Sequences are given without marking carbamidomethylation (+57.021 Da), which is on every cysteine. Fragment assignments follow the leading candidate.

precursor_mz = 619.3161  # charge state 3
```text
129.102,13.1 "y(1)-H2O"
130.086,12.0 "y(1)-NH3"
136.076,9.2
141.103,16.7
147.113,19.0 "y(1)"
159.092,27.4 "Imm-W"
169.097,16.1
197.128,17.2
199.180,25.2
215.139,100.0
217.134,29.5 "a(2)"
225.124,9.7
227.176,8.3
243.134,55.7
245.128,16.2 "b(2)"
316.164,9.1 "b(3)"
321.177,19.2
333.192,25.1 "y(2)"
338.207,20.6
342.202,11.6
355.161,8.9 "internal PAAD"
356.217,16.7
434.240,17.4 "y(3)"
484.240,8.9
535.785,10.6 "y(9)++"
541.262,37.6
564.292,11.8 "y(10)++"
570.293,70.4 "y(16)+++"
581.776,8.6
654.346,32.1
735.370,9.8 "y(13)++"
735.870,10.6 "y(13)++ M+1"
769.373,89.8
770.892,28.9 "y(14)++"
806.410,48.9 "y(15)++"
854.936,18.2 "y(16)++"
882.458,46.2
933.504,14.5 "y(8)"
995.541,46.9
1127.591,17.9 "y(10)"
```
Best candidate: FPAADNIGHDSLALTWK - 0.99
Formula: C85H126N22O25
Explained intensity: 41%
Bond coverage: 10 of 16
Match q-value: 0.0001
Order not shown by the fragments: D5-I7, D10-L14
Further peaks fit a co-eluting peptide: EILIDIGYSSK (2+), giving b(2) = 243.134 | y(3) = 321.177 | b(3) = 356.217 | y(4) = 484.240 | y(5) = 541.262 | y(6) = 654.346 | y(7) = 769.373 | y(8) = 882.458 | y(9) = 995.541

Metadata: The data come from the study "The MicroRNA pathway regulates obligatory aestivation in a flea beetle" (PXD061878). The sample was prepared from Psylliodes chrysocephalus. Recorded for this sample: material: whole body, adult females (pool of 4). The proteins had been digested by trypsin. How were the spectra acquired? On Q Exactive, using HCD.